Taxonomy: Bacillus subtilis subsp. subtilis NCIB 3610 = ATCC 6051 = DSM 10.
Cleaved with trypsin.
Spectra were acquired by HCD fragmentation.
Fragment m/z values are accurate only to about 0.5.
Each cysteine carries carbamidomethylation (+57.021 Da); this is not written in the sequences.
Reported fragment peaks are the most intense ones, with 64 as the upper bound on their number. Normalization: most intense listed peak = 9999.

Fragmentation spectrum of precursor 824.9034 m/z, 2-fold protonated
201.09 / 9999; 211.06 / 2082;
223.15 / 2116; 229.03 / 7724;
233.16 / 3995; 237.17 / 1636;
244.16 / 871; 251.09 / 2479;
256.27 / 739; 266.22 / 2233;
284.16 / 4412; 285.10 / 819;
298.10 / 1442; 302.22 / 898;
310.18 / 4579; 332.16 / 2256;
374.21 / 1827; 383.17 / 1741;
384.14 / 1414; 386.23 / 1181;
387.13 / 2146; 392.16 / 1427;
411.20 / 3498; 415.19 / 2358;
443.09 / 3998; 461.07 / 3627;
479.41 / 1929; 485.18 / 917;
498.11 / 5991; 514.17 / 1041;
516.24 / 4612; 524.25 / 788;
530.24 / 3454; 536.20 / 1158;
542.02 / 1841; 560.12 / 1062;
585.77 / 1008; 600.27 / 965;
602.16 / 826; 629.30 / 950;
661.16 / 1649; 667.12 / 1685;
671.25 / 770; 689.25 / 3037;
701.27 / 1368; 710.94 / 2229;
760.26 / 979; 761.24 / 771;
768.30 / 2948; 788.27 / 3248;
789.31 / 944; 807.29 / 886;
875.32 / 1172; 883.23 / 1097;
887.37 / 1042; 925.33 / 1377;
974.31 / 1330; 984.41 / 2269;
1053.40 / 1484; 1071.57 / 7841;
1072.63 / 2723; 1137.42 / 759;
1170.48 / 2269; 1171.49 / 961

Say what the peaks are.
284.16 is y2; 383.17 is y3; 530.24 is y4; 768.30 is y6; 883.23 is y7; 984.41 is y8; 1071.57 is y9; 536.20 is y9^2; 1170.48 is y10; 585.77 is y10^2; 629.30 is y11^2; 710.94 is y12^2; 760.26 is y13^2; 229.03 is b2; 392.16 is b3; 1053.40 is y9-H2O; 211.06 is b2-H2O; 461.07 is b4-H2O; 201.09 is a2; 1072.63 is y9+i; 1171.49 is y10+i

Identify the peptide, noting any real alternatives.
EVYSVSTDTHFVHK
Est. probability: 0.99

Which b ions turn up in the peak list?
b2 and b3.

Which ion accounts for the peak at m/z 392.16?
Peak m/z 392.16 -> b3: the first 3 residues (EVY), charge 1+.

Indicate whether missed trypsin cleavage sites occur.
It has none.

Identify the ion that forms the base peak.
At m/z 201.09: a2, corresponding to the first 2 residues (EV), charge 1+, minus CO.